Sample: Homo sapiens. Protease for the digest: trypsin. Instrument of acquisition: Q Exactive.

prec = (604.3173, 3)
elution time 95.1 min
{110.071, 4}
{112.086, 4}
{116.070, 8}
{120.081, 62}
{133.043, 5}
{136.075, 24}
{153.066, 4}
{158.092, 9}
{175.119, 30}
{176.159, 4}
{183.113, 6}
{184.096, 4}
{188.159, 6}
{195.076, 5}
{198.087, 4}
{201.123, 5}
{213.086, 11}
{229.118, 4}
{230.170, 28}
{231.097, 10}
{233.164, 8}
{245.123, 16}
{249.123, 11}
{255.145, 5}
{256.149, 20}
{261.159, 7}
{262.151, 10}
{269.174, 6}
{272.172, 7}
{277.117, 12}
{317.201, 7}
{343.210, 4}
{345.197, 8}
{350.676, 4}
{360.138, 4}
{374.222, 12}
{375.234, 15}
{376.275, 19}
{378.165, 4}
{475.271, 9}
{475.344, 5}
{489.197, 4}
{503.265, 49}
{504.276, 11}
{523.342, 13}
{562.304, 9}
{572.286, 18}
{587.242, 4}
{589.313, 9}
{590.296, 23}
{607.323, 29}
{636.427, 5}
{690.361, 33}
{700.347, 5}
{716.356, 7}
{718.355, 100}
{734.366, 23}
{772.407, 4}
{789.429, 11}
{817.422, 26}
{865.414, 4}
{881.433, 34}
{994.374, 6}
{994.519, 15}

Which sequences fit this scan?
[+229.1629]-SGESQVLFETEISR (confidence 99%)

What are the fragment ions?
112.086: imm R-NH3
120.081: imm F
158.092: y1-NH3
175.119: y1
183.113: int(IS-H2O)
201.123: int(IS)
213.086: int(ET-H2O)
230.170: intact tag
231.097: int(ET)
233.164: int(LF-CO)
245.123: y2-NH3
249.123: int(FE-CO)
261.159: int(LF)
262.151: y2
277.117: int(FE)
317.201: b1
360.138: int(ETE)
374.222: b2
375.234: y3
378.165: int(FET)
475.271: a3
503.265: b3
504.276: y4
562.304: a4
572.286: b4-H2O
590.296: b4
690.361: a5
700.347: b5-H2O
716.356: y6-H2O
718.355: b5
734.366: y6
789.429: a6
817.422: b6
881.433: y7
994.519: y8

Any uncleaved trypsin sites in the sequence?
None present.